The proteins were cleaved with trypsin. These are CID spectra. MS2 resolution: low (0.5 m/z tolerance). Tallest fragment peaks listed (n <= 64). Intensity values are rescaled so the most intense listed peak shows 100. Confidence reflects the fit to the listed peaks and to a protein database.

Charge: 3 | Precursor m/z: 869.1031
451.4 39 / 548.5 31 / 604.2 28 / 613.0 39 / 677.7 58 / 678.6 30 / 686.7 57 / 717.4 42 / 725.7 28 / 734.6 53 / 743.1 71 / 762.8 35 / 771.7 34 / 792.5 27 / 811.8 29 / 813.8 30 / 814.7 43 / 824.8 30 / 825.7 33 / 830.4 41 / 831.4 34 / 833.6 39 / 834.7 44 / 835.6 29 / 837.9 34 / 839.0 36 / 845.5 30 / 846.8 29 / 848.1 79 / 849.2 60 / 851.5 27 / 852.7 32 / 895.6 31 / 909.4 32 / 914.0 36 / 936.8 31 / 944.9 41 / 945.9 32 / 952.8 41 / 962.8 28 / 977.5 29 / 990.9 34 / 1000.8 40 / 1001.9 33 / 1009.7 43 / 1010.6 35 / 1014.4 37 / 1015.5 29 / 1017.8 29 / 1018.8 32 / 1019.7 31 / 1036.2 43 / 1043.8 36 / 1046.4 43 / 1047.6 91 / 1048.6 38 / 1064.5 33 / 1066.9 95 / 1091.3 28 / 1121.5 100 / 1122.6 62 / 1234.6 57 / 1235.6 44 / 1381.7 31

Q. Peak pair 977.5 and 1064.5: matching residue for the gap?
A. That is a gap of 87.0, so it matches serine (S) (residue mass 87.0).

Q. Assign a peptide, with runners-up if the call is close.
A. NYQEAK(+304.21)DAFLGSFLYEYSR - confident, 99%

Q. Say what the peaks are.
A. 1121.5 [y9] | 743.1 [b10(2+)] | 1122.6 [y9+i] | 686.7 [b9(2+)] | 1234.6 [y10] | 1235.6 [y10+i] | 1036.2 [y15(2+)] | 717.4 [y5] | 830.4 [y6] | 944.9 [b14(2+)] | 1000.8 [y14(2+)] | 613.0 [b8(2+)] | 771.7 [b11(2+)] | 1064.5 [y8] | 1381.7 [y11] | 977.5 [y7] | 1017.8 [b15-H2O(2+)] | 1091.3 [b16(2+)]

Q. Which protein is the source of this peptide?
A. Albumin (ALB, P02769, Bos taurus), residues 341 to 359.

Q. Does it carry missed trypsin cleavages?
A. Missed cleavage count: 1; located after K6.

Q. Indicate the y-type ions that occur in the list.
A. y5, y6, y7, y8, y9, y10, y11, y14 and y15.

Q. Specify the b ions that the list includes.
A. b8, b9, b10, b11, b14 and b16.